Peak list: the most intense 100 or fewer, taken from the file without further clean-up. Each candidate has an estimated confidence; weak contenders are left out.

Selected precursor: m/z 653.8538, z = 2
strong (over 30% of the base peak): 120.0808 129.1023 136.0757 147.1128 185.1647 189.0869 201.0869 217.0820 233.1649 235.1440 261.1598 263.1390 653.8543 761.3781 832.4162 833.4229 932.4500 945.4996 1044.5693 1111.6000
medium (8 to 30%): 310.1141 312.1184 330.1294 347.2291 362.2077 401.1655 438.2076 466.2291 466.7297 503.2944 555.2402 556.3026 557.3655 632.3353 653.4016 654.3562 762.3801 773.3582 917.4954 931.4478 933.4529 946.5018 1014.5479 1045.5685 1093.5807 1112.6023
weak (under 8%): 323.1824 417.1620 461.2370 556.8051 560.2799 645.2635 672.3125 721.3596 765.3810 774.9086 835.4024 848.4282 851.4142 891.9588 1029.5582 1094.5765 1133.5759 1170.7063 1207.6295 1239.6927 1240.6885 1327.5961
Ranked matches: {"VYVIAEESQLR": "99%"}
PTMs: none
Formula: C58H95N15O19
Calculated mass: 1305.6929 Da
Backbone bonds with an ion: 7 of 10
From protein: DNA helicase B (HELB, Q8NG08)
Protein positions: 923-933
Order not fixed by the main ion series: S8-R11
Assigned peaks: 136.0757 is immonium Y; 189.0869 is int(ES-28); 201.0869 is int(AE); 217.0820 is int(ES); 235.1440 is a2; 263.1390 is b2; 312.1184 is int(AEE-18); 330.1294 is int(AEE); 362.2077 is b3; 417.1620 is int(AEES); 503.2944 is y4; 632.3353 is y5; 653.8543 is precursor^2; 654.3562 is precursor^2 M+1; 761.3781 is y6; 762.3801 is y6 M+1; 832.4162 is y7; 833.4229 is y7 M+1; 945.4996 is y8; 946.5018 is y8 M+1; 1044.5693 is y9; 1045.5685 is y9 M+1; 1207.6295 is y10

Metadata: This sample is of Homo sapiens origin. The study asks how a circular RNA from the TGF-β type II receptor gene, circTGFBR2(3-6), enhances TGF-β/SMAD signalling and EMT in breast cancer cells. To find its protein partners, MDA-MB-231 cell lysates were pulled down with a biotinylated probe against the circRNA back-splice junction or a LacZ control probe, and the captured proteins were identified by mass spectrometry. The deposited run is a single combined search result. The proteins underwent trypsin digestion. Instrument = Orbitrap Exploris 480; fragmentation = HCD.